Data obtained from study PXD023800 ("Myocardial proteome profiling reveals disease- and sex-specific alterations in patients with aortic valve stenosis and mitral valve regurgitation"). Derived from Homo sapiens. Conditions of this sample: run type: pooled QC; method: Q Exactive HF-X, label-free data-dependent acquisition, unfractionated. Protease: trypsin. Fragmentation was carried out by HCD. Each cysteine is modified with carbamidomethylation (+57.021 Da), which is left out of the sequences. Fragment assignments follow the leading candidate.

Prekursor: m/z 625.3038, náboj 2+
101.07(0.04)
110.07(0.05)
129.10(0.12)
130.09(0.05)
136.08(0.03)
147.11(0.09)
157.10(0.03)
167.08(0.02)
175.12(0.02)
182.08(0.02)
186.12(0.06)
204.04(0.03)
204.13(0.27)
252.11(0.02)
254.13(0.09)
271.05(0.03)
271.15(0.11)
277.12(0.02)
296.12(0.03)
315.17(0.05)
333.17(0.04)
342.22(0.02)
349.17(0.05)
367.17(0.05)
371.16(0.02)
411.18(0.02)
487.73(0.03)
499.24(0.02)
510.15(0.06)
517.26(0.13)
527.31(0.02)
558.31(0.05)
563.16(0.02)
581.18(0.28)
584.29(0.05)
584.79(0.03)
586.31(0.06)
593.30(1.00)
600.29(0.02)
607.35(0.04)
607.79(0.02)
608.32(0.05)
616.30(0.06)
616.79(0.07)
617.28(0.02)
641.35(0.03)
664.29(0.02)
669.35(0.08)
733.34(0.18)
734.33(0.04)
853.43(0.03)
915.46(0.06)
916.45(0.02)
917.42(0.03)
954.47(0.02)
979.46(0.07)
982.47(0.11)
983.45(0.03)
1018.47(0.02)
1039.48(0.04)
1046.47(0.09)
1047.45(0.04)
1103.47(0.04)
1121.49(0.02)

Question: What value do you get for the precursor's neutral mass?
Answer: The m/z less the proton mass (1.00728), all multiplied by 2, is 1248.593 Da.

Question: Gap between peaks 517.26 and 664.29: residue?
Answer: Measured gap 147.03 versus residue mass 147.04: a match to methionine (M) with oxidation.

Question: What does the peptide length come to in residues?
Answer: 11 residues.

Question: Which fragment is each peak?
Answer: 129.10 y1-H2O+ | 130.09 y1-NH3+ | 147.11 y1+ | 186.12 y2-H2O+ | 204.13 y2+ | 254.13 b2-NH3+ | 271.15 b2+ | 315.17 y3-H2O+ | 333.17 y3+ | 367.17 b6++ | 371.16 int(PSEG) | 499.24 y5-H2O+ | 517.26 y5+ | 586.31 b5+ | 593.30 precursor-CH4SO++ | 616.30 precursor-H2O++ | 616.79 precursor-NH3++ | 664.29 y6+ | 669.35 b6-CH4SO+ | 733.34 b6+ | 853.43 b8-CH4SO+ | 917.42 b8+ | 979.46 y9+ | 982.47 b9-CH4SO+ | 1018.47 a9+ | 1046.47 b9+

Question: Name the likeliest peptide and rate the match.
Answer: {"NRPAFM[Oxidation]PSEGK": "very strong, 99%"}